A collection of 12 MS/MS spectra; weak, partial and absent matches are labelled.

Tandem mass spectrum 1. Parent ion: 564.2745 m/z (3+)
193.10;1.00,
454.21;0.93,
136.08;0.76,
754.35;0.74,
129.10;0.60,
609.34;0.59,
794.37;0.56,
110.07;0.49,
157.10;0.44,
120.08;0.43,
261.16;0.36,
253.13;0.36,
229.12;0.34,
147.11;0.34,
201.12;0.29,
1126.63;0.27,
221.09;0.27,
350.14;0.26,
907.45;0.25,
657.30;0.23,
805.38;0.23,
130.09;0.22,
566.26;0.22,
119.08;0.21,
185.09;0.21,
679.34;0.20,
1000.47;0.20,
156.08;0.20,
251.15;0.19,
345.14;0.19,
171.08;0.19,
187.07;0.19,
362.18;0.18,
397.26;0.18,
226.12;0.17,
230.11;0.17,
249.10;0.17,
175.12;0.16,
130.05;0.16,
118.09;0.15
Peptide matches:
* SPFDM(+15.99)HNLEVEINK via the M+2 peak: long shot, 35%
* other: likely, 65%
Measured neutral mass: 1689.802 Da (M+2 peak)
Ions assigned: 110.07 -> imm. H; 120.08 -> imm. F; 129.10 -> y1-H2O; 130.09 -> y1-NH3; 147.11 -> y1; 157.10 -> a2; 185.09 -> b2; 261.16 -> y2

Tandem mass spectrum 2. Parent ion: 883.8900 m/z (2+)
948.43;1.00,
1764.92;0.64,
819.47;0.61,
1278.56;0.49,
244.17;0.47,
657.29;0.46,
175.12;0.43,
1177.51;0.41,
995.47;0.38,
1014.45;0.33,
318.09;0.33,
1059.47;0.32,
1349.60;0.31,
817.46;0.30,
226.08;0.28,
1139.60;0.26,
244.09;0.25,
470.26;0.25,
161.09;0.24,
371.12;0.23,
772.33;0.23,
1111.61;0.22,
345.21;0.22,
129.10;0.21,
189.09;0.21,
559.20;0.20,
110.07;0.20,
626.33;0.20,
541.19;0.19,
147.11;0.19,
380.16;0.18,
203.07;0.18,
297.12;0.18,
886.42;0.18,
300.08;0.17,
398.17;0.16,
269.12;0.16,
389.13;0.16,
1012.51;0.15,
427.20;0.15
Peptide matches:
* ENATATYELDTEHDR via the M+2 peak: near certain, 99%
Share of listed intensity explained: 33%; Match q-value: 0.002; Measured neutral mass: 1765.765 Da (M+2 peak); Residues whose order the peaks leave open: E1-N2, A3-T4, E8-L9, T11-E12, H13-D14
Ions assigned: 110.07 -> imm. H; 175.12 -> y1; 226.08 -> b2-H2O; 244.09 -> b2; 297.12 -> b3-H2O; 398.17 -> b4-H2O; 427.20 -> y3; 657.29 -> y5; 772.33 -> y6; 1014.45 -> y8; 1177.51 -> y9; 1278.56 -> y10; 1349.60 -> y11

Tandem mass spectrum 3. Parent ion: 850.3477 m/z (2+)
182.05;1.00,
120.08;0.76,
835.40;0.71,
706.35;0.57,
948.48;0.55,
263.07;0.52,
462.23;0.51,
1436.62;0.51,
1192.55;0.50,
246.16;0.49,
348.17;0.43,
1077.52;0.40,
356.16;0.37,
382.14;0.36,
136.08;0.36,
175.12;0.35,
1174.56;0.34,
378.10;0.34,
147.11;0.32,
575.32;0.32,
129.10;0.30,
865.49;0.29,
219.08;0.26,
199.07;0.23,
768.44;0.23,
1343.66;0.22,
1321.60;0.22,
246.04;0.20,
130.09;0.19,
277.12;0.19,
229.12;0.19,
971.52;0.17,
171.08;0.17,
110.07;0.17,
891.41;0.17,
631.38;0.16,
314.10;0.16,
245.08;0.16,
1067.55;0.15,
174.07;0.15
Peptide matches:
* DM(+15.99)DEDELEMLSEAR via the M+1 peak: near certain, 99%
Share of listed intensity explained: 48%; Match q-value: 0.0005; Measured neutral mass: 1698.681 Da (M+1 peak); Residues whose order the peaks leave open: D1-M2, S11-E12
Ions assigned: 175.12 -> y1; 199.07 -> b2-CH4SO; 245.08 -> int. DE; 246.16 -> y2; 263.07 -> b2; 314.10 -> b3-CH4SO; 378.10 -> b3; 462.23 -> y4; 575.32 -> y5; 706.35 -> y6; 835.40 -> y7; 948.48 -> y8; 1077.52 -> y9; 1192.55 -> y10; 1321.60 -> y11; 1436.62 -> y12

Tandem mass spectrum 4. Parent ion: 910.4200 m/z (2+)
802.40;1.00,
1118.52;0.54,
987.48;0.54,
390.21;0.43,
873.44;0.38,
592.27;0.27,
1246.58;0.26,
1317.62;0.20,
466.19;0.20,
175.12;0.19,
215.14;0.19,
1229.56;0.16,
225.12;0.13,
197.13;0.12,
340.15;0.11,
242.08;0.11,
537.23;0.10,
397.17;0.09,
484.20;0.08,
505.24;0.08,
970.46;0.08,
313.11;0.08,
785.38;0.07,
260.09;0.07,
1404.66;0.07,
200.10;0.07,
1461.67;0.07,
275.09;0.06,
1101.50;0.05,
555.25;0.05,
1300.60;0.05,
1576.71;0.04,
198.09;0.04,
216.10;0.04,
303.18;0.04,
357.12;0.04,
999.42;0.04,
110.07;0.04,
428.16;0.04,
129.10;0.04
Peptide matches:
* ELDGSAQMNAPISDSQR via the M+1 peak: near certain, 99%
Share of listed intensity explained: 89%; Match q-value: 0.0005; Measured neutral mass: 1818.825 Da (M+1 peak); Residues whose order the peaks leave open: E1-L2, P11-I12
Ions assigned: 175.12 -> y1; 198.09 -> int. SQ-H2O; 200.10 -> int. AQ; 215.14 -> a2; 216.10 -> int. SQ; 225.12 -> b2-H2O; 242.08 -> int. DGS-H2O; 260.09 -> int. DGS; 303.18 -> y2; 340.15 -> b3-H2O; 390.21 -> y3; 397.17 -> b4-H2O; 484.20 -> b5-H2O; 505.24 -> y4; 555.25 -> b6-H2O; 592.27 -> y5; 785.38 -> y7-NH3; 802.40 -> y7; 873.44 -> y8; 970.46 -> y9-NH3; 987.48 -> y9; 999.42 -> b10-H2O; 1101.50 -> y10-NH3; 1118.52 -> y10; 1229.56 -> y11-NH3; 1246.58 -> y11; 1300.60 -> y12-NH3; 1317.62 -> y12; 1404.66 -> y13; 1461.67 -> y14; 1576.71 -> y15

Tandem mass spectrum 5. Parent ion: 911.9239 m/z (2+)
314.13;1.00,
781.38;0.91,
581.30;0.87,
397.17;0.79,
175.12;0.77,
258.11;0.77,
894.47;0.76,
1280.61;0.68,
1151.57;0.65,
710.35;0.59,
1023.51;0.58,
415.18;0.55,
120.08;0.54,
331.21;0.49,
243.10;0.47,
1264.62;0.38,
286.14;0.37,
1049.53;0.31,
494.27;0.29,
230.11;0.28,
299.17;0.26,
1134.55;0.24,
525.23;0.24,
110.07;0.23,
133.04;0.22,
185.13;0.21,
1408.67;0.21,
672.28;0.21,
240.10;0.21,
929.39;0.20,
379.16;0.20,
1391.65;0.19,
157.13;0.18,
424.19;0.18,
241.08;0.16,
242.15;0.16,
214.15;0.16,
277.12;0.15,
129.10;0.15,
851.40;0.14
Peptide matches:
* (+27.99)-VDATQEQELAESYGVR: very likely, 85%
* other: long shot, 15%
Mass error: -2.7 ppm; Share of listed intensity explained: 80%; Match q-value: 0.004; Measured neutral mass: 1821.833 Da; Residues whose order the peaks leave open: V1-D2, G14-V15
Ions assigned: 157.13 -> int. LA-CO; 175.12 -> y1; 185.13 -> int. LA; 230.11 -> int. TQ; 240.10 -> int. QE-H2O; 243.10 -> b2; 258.11 -> int. QE; 286.14 -> a3; 314.13 -> b3; 331.21 -> y3; 397.17 -> b4-H2O; 415.18 -> b4; 494.27 -> y4; 525.23 -> b5-H2O; 581.30 -> y5; 672.28 -> b6; 710.35 -> y6; 781.38 -> y7; 894.47 -> y8; 929.39 -> b8; 1023.51 -> y9; 1134.55 -> y10-NH3; 1151.57 -> y10; 1280.61 -> y11; 1391.65 -> y12-NH3; 1408.67 -> y12

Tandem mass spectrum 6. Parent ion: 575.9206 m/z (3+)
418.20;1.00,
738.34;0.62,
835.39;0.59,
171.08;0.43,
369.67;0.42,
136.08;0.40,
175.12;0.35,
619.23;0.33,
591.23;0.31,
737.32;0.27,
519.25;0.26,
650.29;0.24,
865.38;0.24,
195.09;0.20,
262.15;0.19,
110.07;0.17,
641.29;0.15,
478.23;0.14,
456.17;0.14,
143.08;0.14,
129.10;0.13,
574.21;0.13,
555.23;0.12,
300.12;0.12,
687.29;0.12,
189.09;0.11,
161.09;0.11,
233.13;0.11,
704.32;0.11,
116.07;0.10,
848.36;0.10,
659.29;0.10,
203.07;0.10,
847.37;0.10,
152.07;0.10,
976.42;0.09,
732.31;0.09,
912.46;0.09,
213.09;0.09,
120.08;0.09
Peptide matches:
* GHM(+15.99)NYLQQSMTNER via the M+1 peak: near certain, 99%
Share of listed intensity explained: 52%; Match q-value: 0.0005; Measured neutral mass: 1724.740 Da (M+1 peak); Residues whose order the peaks leave open: G1-H2, M3-N4, N12-E13
Ions assigned: 110.07 -> imm. H; 136.08 -> imm. Y; 175.12 -> y1; 195.09 -> b2; 418.20 -> y3; 456.17 -> b4; 519.25 -> y4; 555.23 -> b5-CH4SO; 591.23 -> a5; 619.23 -> b5; 650.29 -> y5; 704.32 -> a6; 732.31 -> b6; 737.32 -> y6; 847.37 -> y7-H2O; 848.36 -> y7-NH3; 865.38 -> y7; 976.42 -> y8-NH3

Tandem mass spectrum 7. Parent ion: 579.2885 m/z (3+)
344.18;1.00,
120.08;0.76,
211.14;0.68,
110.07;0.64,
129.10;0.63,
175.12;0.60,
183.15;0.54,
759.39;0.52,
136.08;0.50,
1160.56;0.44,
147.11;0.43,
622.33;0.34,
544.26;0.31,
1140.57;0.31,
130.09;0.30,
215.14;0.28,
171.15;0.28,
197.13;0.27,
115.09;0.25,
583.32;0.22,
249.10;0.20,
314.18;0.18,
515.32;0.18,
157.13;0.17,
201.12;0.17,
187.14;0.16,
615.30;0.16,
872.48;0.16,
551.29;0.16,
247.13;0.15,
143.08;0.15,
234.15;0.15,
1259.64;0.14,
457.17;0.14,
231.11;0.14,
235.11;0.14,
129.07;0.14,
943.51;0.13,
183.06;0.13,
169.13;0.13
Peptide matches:
* AAQGFVGC(+57.02)ALHANVYR via the M+2 peak: likely, 80%
* AAQ(+0.98)GFVGC(+57.02)ALHANVYR via the M+1 peak: long shot, 10%
The 1 Da shift has two readings: isotope or deamidation.
Measured neutral mass: 1734.844 Da (M+2 peak)
Ions assigned for the first candidate: 110.07 -> imm. H; 115.09 -> a2; 120.08 -> imm. F; 136.08 -> imm. Y; 143.08 -> b2; 175.12 -> y1; 551.29 -> y4; 622.33 -> y5; 759.39 -> y6; 872.48 -> y7; 943.51 -> y8; 1160.56 -> y10; 1259.64 -> y11

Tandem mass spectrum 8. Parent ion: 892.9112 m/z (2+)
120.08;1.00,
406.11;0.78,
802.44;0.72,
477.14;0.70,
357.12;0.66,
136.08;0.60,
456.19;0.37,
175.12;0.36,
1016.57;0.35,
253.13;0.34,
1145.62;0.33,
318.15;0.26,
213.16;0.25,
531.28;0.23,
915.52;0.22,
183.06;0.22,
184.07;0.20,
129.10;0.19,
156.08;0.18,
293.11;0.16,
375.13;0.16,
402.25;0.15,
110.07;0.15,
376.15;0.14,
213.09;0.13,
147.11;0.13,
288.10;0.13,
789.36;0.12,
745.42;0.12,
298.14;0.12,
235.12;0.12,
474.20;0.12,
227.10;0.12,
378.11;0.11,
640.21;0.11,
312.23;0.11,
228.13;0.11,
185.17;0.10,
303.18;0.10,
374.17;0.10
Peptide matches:
* C(+39.99)DFAYETLGTIEVQR: likely, 70%
* other: long shot, 30%
Measured neutral mass: 1783.808 Da
Ions assigned: 120.08 -> imm. F; 136.08 -> imm. Y; 175.12 -> y1; 228.13 -> int. VQ; 293.11 -> int. YE; 303.18 -> y2; 378.11 -> a3; 402.25 -> y3; 406.11 -> b3; 477.14 -> b4; 531.28 -> y4; 640.21 -> b5; 745.42 -> y6; 802.44 -> y7; 915.52 -> y8; 1016.57 -> y9; 1145.62 -> y10

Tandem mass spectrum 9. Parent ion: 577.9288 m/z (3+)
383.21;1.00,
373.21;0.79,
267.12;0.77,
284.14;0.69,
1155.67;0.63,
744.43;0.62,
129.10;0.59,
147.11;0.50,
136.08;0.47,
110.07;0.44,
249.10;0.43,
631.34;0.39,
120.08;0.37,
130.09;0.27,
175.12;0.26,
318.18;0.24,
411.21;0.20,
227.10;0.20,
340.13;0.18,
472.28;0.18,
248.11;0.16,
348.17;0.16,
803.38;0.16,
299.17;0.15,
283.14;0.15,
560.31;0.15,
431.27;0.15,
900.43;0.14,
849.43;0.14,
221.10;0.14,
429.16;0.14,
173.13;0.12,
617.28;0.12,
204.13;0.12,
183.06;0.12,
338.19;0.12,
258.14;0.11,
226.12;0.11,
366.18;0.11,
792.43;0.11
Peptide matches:
* LSN(+0.98)HSYEPSEDVPEK: very likely, 90%
Mass error: +0.6 ppm; Share of listed intensity explained: 34%; Measured neutral mass: 1730.765 Da; Residues whose order the peaks leave open: L1-E7, S9-D11, P13-E14
Ions assigned: 110.07 -> imm. H; 129.10 -> y1-H2O; 130.09 -> y1-NH3; 136.08 -> imm. Y; 147.11 -> y1; 173.13 -> a2; 258.14 -> y2-H2O; 340.13 -> int. SN(+0.98)H; 373.21 -> y3; 429.16 -> int. PSED; 472.28 -> y4; 803.38 -> y7; 900.43 -> y8

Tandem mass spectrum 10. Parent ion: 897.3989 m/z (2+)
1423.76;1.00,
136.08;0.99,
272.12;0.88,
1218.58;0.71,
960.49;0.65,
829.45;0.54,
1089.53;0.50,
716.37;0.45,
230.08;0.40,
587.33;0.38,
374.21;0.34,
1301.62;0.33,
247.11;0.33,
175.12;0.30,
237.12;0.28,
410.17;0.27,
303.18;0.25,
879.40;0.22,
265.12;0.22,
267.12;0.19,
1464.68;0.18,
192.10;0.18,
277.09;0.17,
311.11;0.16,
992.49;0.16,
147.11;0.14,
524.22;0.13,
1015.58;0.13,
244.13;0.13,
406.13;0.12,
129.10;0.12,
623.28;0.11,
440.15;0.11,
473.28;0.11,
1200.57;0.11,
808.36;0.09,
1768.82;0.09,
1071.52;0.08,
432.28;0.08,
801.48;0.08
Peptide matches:
* YTYM(+15.99)EEMLENVAGAR via the M+1 peak: near certain, 99%
Share of listed intensity explained: 65%; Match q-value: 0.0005; Measured neutral mass: 1792.783 Da (M+1 peak); Residues whose order the peaks leave open: Y1-T2, Y3-M4, G13-A14
Ions assigned: 136.08 -> imm. Y; 175.12 -> y1; 237.12 -> a2; 247.11 -> b2-H2O; 265.12 -> b2; 277.09 -> int. M(+15.99)E; 303.18 -> y3; 311.11 -> int. YM(+15.99); 374.21 -> y4; 406.13 -> int. M(+15.99)EE; 410.17 -> b3-H2O; 440.15 -> int. YM(+15.99)E; 473.28 -> y5; 587.33 -> y6; 716.37 -> y7; 829.45 -> y8; 960.49 -> y9; 1071.52 -> y10-H2O; 1089.53 -> y10; 1200.57 -> y11-H2O; 1218.58 -> y11; 1301.62 -> y12-CH4SO; 1464.68 -> y13-CH4SO

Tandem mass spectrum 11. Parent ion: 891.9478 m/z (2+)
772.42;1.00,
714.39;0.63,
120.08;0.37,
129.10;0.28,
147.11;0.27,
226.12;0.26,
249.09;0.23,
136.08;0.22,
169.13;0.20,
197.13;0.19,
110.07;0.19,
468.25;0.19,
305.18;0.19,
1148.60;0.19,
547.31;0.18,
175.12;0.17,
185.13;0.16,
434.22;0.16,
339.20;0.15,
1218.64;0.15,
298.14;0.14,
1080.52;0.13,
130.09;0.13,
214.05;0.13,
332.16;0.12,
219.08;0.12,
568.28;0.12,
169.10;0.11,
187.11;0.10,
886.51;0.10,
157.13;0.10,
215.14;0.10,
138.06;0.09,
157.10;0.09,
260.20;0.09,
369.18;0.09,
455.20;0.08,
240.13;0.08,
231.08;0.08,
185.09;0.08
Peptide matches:
* IAM(+15.99)TEADFLPQLESAK via the M+3 peak: near certain, 99%
Share of listed intensity explained: 46%; Measured neutral mass: 1781.881 Da (M+3 peak); Residues whose order the peaks leave open: I1-A2, T4-E5, A6-L9, P10-Q11, S14-A15
Ions assigned: 120.08 -> imm. F; 129.10 -> y1-H2O; 130.09 -> y1-NH3; 147.11 -> y1; 157.13 -> a2; 185.13 -> b2; 305.18 -> y3; 332.16 -> b3; 339.20 -> int. LPQ; 434.22 -> y4; 468.25 -> int. PQLE; 547.31 -> y5; 772.42 -> y7; 1218.64 -> y11

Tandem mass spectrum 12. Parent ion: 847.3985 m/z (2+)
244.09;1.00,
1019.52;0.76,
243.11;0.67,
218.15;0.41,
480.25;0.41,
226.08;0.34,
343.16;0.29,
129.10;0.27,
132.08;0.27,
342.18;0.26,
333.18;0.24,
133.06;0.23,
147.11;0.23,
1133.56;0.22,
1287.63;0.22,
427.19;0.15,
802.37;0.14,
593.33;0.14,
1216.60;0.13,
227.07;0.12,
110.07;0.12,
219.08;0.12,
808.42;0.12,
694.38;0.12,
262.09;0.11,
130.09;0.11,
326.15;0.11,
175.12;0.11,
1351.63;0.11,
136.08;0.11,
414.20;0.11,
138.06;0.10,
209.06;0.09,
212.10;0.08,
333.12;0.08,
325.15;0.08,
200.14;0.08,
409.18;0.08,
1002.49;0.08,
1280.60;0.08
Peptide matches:
* N(+0.98)QVAM(+15.99)NPNNTIFDAK: very likely, 95%
Mass error: +2.8 ppm; Share of listed intensity explained: 74%; Measured neutral mass: 1692.782 Da; Residues whose order the peaks leave open: N1-Q2, P7-N8
Ions assigned: 129.10 -> y1-H2O; 130.09 -> y1-NH3; 147.11 -> y1; 200.14 -> y2-H2O; 212.10 -> int. NP; 218.15 -> y2; 219.08 -> int. AM(+15.99); 226.08 -> b2-H2O; 227.07 -> b2-NH3; 244.09 -> b2; 262.09 -> int. M(+15.99)N; 325.15 -> b3-H2O; 326.15 -> int. NPN; 333.12 -> int. AM(+15.99)N; 333.18 -> y3; 343.16 -> b3; 414.20 -> b4; 427.19 -> int. PNNT; 480.25 -> y4; 593.33 -> y5; 694.38 -> y6; 808.42 -> y7; 1002.49 -> y9-NH3; 1019.52 -> y9; 1133.56 -> y10; 1216.60 -> y11-CH4SO; 1280.60 -> y11; 1287.63 -> y12-CH4SO; 1351.63 -> y12

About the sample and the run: Species in the dataset: Spodoptera frugiperda and Trichoplusia ni. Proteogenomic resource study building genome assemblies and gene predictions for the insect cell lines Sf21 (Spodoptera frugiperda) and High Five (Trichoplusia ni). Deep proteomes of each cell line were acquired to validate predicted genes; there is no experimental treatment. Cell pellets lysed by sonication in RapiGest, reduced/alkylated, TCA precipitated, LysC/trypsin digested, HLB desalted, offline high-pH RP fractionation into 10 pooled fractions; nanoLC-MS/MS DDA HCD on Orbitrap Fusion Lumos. Proteolysis: trypsin. Multiply charged fragments may be listed at their singly charged m/z, since the data were charge-deconvoluted.